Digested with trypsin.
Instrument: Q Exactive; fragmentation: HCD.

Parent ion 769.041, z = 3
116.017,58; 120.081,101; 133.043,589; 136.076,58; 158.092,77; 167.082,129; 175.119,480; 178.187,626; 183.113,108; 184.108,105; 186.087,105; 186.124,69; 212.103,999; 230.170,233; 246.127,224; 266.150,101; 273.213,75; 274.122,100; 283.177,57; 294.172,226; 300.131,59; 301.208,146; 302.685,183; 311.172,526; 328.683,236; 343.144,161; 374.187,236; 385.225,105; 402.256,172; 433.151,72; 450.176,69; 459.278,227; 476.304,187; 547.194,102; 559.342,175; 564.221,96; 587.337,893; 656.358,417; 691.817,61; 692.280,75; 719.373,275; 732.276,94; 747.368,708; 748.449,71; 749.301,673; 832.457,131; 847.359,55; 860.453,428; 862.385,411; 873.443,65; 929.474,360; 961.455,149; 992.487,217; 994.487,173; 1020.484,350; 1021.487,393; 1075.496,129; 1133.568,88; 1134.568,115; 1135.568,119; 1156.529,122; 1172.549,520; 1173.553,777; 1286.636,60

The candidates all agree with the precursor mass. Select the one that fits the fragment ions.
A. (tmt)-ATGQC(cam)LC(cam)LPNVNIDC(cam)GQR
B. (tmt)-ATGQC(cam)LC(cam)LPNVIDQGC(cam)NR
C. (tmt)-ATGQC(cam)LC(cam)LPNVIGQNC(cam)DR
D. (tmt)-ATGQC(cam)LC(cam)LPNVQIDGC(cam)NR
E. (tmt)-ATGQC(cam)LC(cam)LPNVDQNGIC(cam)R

C, (tmt)-ATGQC(cam)LC(cam)LPNVIGQNC(cam)DR. The matched b and y ions number 13 for A, 14 for B, 17 for C, 13 for D and 14 for E.

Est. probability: 0.99
Interpreted peaks:
C(cam) immonium 133.04
y1-NH3 158.09
y1 175.12
whole tag 230.17
a1 273.21
GQN internal 300.13
b1 301.21
PNV internal 311.17
b2 402.26
y3-NH3 433.15
y3 450.18
b3 459.28
y4-NH3 547.19
a4 559.34
y4 564.22
b4 587.34
y5 692.28
a5 719.37
y6-NH3 732.28
b5 747.37
y6 749.30
a6 832.46
b6 860.45
y7 862.39
y8 961.46
a7 992.49
b7 1020.48
b7 isotope 1021.49
y9 1075.50
b8 1133.57
b8 isotope 1134.57
b8 2nd isotope 1135.57
y10 1172.55